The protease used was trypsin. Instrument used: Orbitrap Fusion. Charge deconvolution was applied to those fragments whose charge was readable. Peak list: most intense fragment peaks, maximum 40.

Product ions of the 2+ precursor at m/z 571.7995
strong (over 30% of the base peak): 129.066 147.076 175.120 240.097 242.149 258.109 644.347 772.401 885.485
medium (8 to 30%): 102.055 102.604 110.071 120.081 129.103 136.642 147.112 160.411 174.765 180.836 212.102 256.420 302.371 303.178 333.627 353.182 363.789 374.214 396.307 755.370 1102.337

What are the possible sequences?
EQLQAAQAQR [confident]

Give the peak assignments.
- y_6, 644.347
- y_7, 772.401
- b_2-H2O, 240.097
- b_2, 258.109
- y_8, 885.485
- internal QL, 242.149
- y_1, 175.120
- b_3-H2O, 353.182
- y_3, 374.214
- y_2, 303.178
- a_1, 102.055
- y_7-NH3, 755.370